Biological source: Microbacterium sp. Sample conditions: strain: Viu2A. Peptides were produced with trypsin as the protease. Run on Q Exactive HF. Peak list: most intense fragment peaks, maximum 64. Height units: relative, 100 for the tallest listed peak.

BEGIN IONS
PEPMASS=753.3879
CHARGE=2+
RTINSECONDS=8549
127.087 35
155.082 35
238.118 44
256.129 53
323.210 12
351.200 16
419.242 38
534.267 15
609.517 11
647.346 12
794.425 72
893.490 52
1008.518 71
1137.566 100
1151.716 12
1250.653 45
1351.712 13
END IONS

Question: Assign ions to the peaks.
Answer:
- 419.242: y3
- 534.267: y4
- 647.346: y5
- 794.425: y6
- 893.490: y7
- 1008.518: y8
- 1137.566: y9
- 1250.653: y10
- 1351.712: y11
- 155.082: b2
- 256.129: b3
- 238.118: b3-18
- 351.200: b4-18
- 127.087: a2

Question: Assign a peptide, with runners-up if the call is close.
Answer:
  GPTLEDVFIDLMR (firm, 99%)